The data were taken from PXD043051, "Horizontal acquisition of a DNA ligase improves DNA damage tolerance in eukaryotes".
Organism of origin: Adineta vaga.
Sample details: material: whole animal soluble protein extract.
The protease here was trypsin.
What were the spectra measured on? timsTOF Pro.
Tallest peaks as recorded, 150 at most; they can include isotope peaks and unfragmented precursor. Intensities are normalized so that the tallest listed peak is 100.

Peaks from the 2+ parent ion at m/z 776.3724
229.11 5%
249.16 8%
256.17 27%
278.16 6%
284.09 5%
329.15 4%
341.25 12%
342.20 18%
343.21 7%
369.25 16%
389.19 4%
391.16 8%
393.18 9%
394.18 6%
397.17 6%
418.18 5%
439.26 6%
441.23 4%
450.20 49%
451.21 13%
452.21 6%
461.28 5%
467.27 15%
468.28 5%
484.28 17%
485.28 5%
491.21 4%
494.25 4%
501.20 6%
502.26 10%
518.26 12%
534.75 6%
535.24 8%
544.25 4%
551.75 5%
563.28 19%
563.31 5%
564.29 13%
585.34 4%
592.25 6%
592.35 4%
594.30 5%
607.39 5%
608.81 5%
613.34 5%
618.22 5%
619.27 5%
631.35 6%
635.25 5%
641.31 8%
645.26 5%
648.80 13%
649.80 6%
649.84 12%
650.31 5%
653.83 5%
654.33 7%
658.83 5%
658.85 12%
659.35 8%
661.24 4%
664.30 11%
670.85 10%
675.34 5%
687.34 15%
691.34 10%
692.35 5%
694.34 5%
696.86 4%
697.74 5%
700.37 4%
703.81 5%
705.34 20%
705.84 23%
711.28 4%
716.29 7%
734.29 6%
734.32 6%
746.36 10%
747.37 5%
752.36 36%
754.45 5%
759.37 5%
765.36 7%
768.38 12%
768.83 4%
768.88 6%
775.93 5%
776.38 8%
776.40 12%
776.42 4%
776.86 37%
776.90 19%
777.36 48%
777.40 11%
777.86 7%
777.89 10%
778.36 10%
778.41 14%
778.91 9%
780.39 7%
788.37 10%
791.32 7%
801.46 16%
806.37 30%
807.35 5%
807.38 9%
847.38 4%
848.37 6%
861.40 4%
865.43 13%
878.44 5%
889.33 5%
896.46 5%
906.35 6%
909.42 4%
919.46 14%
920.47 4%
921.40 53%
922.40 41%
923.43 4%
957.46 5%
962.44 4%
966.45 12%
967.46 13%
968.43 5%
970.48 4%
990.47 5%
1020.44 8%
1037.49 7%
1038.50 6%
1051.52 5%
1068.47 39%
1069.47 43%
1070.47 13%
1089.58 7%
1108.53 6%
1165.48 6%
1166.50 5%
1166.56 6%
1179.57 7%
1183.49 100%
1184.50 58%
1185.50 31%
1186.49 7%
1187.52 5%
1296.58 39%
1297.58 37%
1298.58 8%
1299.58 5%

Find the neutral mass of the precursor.
By the relation M = (m/z − 1.00728) × 2, M is 1550.730 Da.

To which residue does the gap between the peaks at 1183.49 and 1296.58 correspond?
A difference of 113.09 is observed; it matches leucine or isoleucine (L/I), residue mass 113.08.

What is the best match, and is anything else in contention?
AALLDFDDQIGDMK (prob. 0.99)

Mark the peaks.
278.16 is y(2) | 393.18 is y(3) | 450.20 is y(4) | 563.28 is y(5) | 691.34 is y(6) | 806.37 is y(7) | 921.40 is y(8) | 1068.47 is y(9) | 1183.49 is y(10) | 592.25 is y(10)++ | 1296.58 is y(11) | 648.80 is y(11)++ | 705.34 is y(12)++ | 256.17 is b(3) | 369.25 is b(4) | 484.28 is b(5) | 631.35 is b(6) | 746.36 is b(7) | 861.40 is b(8) | 788.37 is y(7)-H2O | 1165.48 is y(10)-H2O | 613.34 is b(6)-H2O | 341.25 is a(4) | 342.20 is LLD internal | 491.21 is LDFD internal | 343.21 is LLD internal M+1 | 451.21 is y(4) M+1 | 452.21 is y(4) M+2 | 485.28 is b(5) M+1 | 564.29 is y(5) M+1 | 692.35 is y(6) M+1 | 705.84 is y(12)++ M+1 | 747.37 is b(7) M+1 | 807.38 is y(7) M+1 | 922.40 is y(8) M+1 | 1069.47 is y(9) M+1 | 1184.50 is y(10) M+1 | 1185.50 is y(10) M+2 | 1297.58 is y(11) M+1 | 1298.58 is y(11) M+2 | 1299.58 is y(11) M+3